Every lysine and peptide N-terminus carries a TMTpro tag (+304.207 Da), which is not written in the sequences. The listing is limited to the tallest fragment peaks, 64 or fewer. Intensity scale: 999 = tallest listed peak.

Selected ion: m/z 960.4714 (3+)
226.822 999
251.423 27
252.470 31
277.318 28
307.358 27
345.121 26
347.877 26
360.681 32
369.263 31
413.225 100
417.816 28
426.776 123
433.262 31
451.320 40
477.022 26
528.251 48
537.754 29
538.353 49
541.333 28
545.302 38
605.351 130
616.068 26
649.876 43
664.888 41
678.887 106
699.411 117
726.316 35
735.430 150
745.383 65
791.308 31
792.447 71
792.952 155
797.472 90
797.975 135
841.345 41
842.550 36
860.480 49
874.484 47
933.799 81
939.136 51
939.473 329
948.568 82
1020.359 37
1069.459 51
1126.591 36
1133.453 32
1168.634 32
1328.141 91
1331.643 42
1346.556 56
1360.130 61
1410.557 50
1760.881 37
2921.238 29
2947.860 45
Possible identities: {"KDVEEFLNYLDDM[+15.9949]DDTHR": "very strong, 99%"}
Modified residues: oxidation on M13
Chemical formula: C112[13C]14H193N27[15N]4O43S
Precursor error: -0.6 ppm
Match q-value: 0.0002
Protein: Probable transcriptional regulatory protein Bd1964 (Bd1964, P62033)
Protein's organism: Bdellovibrio bacteriovorus
Neutral mass: 2878.392 Da
Order taken from the database: V3-E5, D11-D14, T16-R18
Labelled peaks: 735.430 = b7^2; 605.351 = b5^2; 426.776 = b2^2; 678.887 = b6^2; 413.225 = y3; 792.447 = b8^2; 1346.556 = y11-64; 1069.459 = y9-64; 939.136 = parent-64^3; 1410.557 = y11; 528.251 = y4; 841.345 = y7-64; 1020.359 = y8; 726.316 = y6-64; 1133.453 = y9; 369.263 = b1^2

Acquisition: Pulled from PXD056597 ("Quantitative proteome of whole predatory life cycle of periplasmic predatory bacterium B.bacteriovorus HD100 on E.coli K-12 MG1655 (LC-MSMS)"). Taxon: Bdellovibrio bacteriovorus HD100. Recorded for this sample: strain: HD100 and K-12 MG1655; material: cell pellet; genotype: wild type; medium: Ca/HEPES buffer. The peptides come from proteins digested with trypsin. Source instrument: Orbitrap Fusion Lumos.